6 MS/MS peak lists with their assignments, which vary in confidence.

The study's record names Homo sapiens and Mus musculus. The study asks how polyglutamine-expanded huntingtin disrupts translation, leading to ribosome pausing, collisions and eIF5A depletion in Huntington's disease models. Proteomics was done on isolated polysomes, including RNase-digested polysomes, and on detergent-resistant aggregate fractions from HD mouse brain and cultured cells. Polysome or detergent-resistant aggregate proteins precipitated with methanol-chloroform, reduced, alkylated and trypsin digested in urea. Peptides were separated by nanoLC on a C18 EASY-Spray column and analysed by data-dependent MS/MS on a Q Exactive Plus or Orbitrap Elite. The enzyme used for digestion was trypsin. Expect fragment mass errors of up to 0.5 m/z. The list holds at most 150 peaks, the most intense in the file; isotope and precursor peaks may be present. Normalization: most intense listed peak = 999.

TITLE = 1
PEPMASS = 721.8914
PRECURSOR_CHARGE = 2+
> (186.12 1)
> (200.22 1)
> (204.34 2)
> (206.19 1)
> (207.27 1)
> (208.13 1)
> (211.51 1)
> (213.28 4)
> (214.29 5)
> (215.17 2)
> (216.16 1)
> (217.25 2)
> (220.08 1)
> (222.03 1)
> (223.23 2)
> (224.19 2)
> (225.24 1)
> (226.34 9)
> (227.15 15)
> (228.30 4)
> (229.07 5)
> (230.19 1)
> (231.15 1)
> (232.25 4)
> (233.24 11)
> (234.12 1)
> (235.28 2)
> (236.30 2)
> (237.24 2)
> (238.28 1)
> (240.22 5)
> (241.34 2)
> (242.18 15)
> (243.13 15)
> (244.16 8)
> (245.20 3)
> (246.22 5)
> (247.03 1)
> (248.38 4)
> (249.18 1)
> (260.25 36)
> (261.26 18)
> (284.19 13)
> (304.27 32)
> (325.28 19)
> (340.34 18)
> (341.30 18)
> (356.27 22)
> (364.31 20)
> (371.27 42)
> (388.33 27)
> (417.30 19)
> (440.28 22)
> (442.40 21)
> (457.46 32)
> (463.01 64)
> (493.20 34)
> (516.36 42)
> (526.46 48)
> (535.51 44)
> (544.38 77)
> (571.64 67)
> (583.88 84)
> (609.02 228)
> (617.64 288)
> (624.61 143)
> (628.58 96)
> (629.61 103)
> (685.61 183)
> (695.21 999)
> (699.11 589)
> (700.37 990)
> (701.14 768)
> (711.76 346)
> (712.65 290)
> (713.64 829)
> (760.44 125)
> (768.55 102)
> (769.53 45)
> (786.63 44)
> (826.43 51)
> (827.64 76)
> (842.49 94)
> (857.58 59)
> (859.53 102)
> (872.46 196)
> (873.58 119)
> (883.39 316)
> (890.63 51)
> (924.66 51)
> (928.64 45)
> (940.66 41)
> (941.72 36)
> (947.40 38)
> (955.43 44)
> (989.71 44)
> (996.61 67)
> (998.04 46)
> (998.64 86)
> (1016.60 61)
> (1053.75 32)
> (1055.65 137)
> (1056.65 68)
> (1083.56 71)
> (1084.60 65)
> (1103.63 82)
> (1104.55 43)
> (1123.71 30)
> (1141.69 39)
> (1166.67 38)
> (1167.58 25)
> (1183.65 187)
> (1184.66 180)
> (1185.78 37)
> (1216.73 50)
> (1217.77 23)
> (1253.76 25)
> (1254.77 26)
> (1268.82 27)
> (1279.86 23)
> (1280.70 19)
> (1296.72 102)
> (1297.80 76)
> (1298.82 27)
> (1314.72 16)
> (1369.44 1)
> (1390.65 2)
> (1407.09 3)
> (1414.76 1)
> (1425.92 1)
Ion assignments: 260.25 = y2, 371.27 = y3-17, 388.33 = y3, 463.01 = y8^2, 629.61 = y11^2, 768.55 = y7, 769.53 = y7 M+1, 842.49 = b8-17, 859.53 = b8, 924.66 = y8, 1053.75 = y9, 1055.65 = b10, 1056.65 = b10 M+1, 1166.67 = b11-17, 1167.58 = b11-17 M+1, 1183.65 = b11, 1268.82 = a12, 1279.86 = b12-17, 1280.70 = b12-17 M+1, 1296.72 = b12, 1297.80 = b12 M+1
Potential peptides:
1. [Carbamyl]-AAGFERPSPVQLK (75%)

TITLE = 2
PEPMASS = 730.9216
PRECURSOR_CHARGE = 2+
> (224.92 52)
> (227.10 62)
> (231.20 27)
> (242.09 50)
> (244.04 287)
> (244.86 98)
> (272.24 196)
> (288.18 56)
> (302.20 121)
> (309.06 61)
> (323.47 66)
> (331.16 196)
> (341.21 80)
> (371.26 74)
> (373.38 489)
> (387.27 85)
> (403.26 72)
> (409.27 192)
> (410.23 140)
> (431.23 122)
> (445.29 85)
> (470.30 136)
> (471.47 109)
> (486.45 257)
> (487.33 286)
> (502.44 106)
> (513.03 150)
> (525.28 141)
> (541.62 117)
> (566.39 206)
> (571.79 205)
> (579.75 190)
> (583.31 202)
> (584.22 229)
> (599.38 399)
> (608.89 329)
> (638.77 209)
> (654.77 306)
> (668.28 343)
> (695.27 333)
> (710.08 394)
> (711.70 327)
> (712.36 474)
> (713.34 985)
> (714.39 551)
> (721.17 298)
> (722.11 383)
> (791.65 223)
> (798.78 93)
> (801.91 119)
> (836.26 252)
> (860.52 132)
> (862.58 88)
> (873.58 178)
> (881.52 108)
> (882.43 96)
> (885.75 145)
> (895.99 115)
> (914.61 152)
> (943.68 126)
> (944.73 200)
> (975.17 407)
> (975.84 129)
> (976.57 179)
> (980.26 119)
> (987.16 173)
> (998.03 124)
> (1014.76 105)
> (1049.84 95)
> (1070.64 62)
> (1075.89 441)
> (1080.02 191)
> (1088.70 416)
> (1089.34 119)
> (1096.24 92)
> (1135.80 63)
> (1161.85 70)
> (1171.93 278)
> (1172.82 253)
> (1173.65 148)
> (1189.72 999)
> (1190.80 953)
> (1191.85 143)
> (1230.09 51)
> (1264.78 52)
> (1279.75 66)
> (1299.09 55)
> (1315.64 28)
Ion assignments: 272.24 = b2, 373.38 = y3, 470.30 = b4-17, 486.45 = y4, 487.33 = b4, 584.22 = b5-18, 599.38 = y5, 712.36 = y6, 722.11 = prec-18^2, 862.58 = b7, 1070.64 = b9-18, 1075.89 = y9, 1088.70 = b9, 1189.72 = y10
Potential peptides:
1. [Carbamidomethyl]-DVNTDFLLILLK (70%)
2. D[Carbamidomethyl]VNTDFLLILLK (5%)

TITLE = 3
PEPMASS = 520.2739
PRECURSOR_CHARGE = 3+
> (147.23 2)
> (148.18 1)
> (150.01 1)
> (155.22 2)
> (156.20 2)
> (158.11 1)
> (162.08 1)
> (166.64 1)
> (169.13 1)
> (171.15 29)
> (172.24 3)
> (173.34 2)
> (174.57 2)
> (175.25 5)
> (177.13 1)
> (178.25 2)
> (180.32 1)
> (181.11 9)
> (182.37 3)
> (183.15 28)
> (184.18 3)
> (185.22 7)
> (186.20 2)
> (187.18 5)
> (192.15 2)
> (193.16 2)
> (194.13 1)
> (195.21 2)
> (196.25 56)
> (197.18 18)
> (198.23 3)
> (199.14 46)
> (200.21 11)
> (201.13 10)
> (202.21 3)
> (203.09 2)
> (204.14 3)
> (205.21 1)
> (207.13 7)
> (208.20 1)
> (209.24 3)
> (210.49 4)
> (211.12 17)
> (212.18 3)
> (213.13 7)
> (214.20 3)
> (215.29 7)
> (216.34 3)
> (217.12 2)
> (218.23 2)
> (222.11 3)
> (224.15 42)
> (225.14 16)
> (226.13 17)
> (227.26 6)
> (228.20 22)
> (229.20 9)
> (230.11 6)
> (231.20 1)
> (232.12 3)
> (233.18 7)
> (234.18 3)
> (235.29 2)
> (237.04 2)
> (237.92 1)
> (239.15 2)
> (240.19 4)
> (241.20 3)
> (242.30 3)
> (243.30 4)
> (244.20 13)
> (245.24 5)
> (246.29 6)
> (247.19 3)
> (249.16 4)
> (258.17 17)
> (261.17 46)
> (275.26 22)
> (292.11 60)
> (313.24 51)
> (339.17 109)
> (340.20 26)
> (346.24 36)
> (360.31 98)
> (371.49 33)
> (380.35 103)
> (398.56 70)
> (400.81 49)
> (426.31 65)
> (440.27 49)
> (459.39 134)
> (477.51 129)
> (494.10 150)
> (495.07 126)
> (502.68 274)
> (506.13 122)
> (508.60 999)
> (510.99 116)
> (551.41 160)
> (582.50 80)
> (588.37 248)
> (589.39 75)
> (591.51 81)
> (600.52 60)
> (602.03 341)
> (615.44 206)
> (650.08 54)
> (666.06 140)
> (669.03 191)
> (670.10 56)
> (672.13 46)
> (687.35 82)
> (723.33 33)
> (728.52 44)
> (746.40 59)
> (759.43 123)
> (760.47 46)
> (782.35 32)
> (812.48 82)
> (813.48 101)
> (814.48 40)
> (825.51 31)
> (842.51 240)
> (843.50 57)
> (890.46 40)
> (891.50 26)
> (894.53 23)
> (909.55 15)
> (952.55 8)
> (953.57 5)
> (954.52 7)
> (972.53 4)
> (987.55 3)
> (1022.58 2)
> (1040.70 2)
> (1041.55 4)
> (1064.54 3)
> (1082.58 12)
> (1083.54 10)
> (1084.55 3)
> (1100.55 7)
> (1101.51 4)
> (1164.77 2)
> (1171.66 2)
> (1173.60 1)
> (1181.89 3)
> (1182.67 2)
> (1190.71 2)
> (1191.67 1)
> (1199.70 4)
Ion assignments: 261.17 = y2, 339.17 = b3-18, 360.31 = y3, 380.35 = y6^2, 400.81 = b7^2, 440.27 = b4-18, 459.39 = y4, 477.51 = b8-18^2 or y12^3, 494.10 = y8^2, 588.37 = y5, 589.39 = y5 M+1, 591.51 = b10-18^2, 600.52 = b10^2, 602.03 = y10^2, 650.08 = b11^2, 666.06 = y11^2, 687.35 = b6, 759.43 = y6, 760.47 = y6 M+1
Potential peptides:
1. EVQTNDLK[Carbamyl]EVVNK (90%)

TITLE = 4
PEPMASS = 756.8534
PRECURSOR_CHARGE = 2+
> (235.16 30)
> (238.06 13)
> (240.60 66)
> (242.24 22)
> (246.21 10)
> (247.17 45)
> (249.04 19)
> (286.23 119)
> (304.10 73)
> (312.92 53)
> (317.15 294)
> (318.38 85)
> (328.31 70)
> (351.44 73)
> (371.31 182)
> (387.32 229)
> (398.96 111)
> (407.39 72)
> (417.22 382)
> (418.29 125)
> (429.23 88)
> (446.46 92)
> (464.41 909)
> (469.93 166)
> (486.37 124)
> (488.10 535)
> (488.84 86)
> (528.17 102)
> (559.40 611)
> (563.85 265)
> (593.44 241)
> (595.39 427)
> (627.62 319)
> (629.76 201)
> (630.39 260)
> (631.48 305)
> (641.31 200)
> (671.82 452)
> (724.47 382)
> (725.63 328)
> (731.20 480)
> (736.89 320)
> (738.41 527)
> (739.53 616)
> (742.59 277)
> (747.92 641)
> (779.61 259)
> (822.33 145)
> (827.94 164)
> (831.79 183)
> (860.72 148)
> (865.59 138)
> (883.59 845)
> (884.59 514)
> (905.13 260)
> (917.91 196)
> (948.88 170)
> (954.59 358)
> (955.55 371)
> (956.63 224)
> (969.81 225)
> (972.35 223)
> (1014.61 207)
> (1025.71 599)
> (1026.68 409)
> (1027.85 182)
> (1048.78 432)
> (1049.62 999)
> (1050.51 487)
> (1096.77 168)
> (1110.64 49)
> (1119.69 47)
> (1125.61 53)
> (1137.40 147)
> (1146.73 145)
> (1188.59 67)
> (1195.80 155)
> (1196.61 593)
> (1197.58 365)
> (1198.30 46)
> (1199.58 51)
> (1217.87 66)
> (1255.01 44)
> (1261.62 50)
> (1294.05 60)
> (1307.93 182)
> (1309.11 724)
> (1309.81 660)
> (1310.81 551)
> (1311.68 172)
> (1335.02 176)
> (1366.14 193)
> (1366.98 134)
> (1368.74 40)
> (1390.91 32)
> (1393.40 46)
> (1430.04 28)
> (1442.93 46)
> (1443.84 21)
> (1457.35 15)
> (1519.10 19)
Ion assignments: 286.23 = b2-18, 304.10 = b2, 317.15 = y3, 417.22 = b3, 418.29 = b3 M+1, 446.46 = y4-18, 464.41 = y4, 488.10 = b4, 559.40 = b5, 595.39 = y5, 630.39 = b6, 747.92 = prec-18^2, 883.59 = y7, 884.59 = y7 M+1, 954.59 = y8, 1025.71 = y9, 1026.68 = y9 M+1, 1049.62 = b9, 1050.51 = b9 M+1, 1096.77 = y10, 1196.61 = b10, 1197.58 = b10 M+1, 1309.81 = b11, 1310.81 = b11 M+1
Potential peptides:
1. [Carbamyl]-EMLAAAC[Carbamidomethyl]QMFLGK (90%)

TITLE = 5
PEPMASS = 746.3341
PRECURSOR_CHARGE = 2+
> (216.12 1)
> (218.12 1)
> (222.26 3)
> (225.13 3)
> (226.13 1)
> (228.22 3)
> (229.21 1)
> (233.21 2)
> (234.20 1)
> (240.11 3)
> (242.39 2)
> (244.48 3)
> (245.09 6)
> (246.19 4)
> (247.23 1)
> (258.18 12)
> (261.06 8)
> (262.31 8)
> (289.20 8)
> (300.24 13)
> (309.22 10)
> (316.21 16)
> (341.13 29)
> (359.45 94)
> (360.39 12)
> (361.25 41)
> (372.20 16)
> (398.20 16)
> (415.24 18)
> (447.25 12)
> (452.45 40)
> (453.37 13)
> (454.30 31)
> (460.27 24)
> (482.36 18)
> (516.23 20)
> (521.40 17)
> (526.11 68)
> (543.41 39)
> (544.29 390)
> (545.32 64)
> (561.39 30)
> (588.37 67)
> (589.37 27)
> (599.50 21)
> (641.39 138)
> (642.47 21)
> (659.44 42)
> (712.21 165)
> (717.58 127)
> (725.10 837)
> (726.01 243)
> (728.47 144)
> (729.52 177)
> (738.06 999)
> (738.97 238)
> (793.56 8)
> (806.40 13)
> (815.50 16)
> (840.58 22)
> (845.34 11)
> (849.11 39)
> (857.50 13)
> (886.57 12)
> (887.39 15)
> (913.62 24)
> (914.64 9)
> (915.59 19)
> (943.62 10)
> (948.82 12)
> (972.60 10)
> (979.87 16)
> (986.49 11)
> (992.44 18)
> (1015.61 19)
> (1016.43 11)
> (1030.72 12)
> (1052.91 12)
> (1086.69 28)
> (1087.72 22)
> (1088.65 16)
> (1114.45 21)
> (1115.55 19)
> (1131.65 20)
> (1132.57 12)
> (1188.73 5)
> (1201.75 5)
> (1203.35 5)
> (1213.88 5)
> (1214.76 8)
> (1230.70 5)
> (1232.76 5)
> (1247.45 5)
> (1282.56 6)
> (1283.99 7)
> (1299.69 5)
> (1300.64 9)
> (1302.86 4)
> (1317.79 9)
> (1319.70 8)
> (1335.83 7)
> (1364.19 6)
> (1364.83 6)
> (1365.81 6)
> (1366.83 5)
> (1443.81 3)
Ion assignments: 359.45 = y6^2, 452.45 = y8^2, 460.27 = b4, 544.29 = y5-17, 545.32 = y5-17 M+1, 659.44 = b12^2, 717.58 = y6, 913.62 = b8-18, 914.64 = b8-18 M+1, 1086.69 = y10-17, 1087.72 = y10-17 M+1, 1114.45 = b10-17
Potential peptides:
1. [Carbamyl]-GC[Carbamidomethyl]QAEADRAEVSR (85%)

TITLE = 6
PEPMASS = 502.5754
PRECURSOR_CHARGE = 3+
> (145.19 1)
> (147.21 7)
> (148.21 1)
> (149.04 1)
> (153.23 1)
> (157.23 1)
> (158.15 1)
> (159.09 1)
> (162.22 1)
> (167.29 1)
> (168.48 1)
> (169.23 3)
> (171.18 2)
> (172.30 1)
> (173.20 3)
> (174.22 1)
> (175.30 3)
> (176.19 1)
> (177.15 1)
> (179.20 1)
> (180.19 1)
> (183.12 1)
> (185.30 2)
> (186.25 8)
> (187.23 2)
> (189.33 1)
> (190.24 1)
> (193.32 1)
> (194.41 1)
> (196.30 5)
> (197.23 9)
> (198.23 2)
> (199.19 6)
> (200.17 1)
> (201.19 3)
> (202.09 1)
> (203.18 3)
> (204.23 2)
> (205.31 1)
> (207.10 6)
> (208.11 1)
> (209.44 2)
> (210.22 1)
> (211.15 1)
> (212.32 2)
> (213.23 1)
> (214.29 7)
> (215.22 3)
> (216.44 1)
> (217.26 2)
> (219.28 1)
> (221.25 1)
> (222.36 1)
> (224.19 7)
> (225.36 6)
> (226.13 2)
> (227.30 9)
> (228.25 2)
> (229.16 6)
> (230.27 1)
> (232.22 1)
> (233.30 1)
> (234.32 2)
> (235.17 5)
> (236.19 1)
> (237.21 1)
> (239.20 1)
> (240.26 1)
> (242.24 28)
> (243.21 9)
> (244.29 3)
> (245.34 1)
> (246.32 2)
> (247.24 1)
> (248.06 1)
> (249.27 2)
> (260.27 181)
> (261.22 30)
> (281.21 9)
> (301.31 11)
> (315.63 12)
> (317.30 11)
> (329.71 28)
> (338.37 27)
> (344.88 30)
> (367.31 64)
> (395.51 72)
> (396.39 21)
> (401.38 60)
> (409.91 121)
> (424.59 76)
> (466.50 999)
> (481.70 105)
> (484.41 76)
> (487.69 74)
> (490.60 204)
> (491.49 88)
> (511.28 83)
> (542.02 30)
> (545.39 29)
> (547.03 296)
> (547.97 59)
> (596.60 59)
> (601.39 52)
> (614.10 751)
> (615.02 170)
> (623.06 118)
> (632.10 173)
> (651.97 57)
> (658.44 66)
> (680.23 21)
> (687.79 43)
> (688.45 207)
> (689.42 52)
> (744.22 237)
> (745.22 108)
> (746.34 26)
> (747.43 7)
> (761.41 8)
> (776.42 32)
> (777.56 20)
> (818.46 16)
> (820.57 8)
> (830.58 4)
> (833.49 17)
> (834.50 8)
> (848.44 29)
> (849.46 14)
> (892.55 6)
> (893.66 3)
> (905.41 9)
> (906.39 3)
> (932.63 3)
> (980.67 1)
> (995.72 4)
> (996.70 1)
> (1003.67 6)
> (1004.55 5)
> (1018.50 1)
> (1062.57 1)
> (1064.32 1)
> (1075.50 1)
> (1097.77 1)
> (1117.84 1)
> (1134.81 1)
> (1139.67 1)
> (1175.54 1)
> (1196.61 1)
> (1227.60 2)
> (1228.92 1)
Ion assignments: 242.24 = b2-18, 260.27 = b2, 329.71 = b5^2, 344.88 = y6^2, 367.31 = y3, 409.91 = b6^2, 481.70 = y8^2, 545.39 = b4, 601.39 = y5, 658.44 = b5, 687.79 = y11^2, 688.45 = y6, 689.42 = y6 M+1, 848.44 = y7, 849.46 = y7 M+1
Potential peptides:
1. MKVE[Carbamidomethyl]LC[Carbamidomethyl]SFSGYK (15%)
2. [Carbamidomethyl]-MKVELC[Carbamidomethyl]SFSGYK (10%)
3. MK[Carbamidomethyl]VELC[Carbamidomethyl]SFSGYK (10%)